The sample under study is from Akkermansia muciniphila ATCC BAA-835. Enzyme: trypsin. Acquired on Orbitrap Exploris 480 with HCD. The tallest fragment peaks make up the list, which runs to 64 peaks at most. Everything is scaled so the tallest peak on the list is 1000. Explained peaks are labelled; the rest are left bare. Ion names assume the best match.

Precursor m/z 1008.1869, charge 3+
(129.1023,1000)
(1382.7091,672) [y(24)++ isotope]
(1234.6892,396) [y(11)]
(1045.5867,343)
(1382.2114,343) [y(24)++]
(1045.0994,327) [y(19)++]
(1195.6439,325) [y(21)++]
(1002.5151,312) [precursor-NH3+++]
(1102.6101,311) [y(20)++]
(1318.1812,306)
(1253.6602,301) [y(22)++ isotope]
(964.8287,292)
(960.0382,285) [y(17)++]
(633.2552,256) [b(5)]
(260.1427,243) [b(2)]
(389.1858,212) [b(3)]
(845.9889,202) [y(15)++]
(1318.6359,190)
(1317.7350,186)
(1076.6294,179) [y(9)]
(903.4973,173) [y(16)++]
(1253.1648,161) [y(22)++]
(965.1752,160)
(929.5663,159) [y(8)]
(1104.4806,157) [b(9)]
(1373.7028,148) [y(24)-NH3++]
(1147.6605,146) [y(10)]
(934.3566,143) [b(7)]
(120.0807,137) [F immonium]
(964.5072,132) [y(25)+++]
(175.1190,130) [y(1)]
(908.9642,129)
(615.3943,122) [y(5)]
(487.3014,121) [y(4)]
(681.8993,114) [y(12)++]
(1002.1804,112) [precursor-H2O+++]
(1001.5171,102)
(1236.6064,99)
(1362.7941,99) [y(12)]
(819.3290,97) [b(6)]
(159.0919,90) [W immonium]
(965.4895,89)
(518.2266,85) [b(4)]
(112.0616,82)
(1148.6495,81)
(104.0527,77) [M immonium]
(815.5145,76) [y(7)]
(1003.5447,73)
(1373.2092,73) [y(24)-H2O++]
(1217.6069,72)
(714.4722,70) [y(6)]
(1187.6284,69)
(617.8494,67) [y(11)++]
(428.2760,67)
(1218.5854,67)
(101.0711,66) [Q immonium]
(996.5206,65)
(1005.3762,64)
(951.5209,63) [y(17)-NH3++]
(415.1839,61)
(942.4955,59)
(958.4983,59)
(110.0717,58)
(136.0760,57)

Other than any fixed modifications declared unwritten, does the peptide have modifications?
No, none to report.

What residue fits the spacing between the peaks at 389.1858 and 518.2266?
The spacing comes out at 129.0408. That corresponds to glutamate (E), residue mass 129.0426.

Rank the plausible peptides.
1. MKEEDWDAVLDTNLKSAFNTVKALQR (0.99)